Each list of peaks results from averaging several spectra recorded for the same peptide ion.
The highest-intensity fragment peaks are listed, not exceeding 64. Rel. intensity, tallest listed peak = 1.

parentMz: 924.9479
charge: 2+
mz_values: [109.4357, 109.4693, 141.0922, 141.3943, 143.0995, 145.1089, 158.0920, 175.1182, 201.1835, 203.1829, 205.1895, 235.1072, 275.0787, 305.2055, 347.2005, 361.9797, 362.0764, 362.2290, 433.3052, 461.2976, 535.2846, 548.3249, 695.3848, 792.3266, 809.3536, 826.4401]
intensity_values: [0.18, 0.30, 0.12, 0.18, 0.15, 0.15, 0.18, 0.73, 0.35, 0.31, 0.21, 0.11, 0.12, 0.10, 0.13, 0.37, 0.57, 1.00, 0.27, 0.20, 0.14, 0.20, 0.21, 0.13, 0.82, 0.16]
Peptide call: (itraq8)-GVSFMVDNC(cam)STTAR 99%
Chemical formula: C69[13C]7H125N22[15N]O26S2; Calculated monoisotopic mass: 1847.8813 Da; Cleavages seen: 9 of 13; Taxon: Arabidopsis thaliana
Interpreted peaks: 175.12 is y1, 347.20 is y3, 535.28 is y5, 809.35 is y7, 362.23 is b1, 461.30 is b2, 548.32 is b3, 695.38 is b4, 826.44 is b5, 158.09 is y1-17, 792.33 is y7-17, 433.31 is a2, 235.11 is int(SF), 275.08 is int(NC(cam)), 305.21 is whole tag

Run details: The biological material was derived from Arabidopsis thaliana. How were the ions fragmented? By HCD.